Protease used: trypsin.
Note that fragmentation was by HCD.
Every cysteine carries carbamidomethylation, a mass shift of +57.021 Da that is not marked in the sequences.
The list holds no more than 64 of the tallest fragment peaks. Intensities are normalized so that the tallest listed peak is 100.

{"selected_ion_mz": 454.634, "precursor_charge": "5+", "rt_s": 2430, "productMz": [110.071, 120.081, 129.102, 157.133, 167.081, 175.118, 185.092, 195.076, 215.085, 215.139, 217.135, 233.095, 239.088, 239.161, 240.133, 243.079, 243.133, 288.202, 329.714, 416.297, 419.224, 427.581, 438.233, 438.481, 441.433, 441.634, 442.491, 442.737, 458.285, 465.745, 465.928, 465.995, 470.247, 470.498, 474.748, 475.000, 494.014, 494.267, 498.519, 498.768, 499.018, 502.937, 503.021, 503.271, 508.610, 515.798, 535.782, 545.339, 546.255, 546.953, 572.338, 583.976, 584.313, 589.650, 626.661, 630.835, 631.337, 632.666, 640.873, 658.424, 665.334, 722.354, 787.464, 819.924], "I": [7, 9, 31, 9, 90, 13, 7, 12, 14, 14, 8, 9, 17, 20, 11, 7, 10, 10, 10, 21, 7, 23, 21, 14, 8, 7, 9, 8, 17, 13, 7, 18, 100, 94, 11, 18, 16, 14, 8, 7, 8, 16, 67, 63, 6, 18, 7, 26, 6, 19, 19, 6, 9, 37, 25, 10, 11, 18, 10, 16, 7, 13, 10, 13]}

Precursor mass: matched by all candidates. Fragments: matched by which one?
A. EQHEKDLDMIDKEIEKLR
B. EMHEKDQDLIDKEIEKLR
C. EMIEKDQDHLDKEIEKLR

Choice C, EMIEKDQDHLDKEIEKLR. How many b and y ions does each candidate match? 10 for A, 10 for B and 18 for C.

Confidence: secure, 99%
Peak identities: y14(3+) 589.65, y4 545.34, y10(3+) 427.58, y3 416.30, y13(3+) 546.95, y9(2+) 572.34, y15(3+) 632.67, y8(2+) 515.80, y7(2+) 458.29, y5 658.42, internal HLDK 494.27, y1 175.12, y13(2+) 819.92, y6 787.46, y5(2+) 329.71, y2 288.20, y10(2+) 640.87, a2 233.10, immonium H 110.07, b2-18 243.08, y11(3+) 465.93, y12(3+) 508.61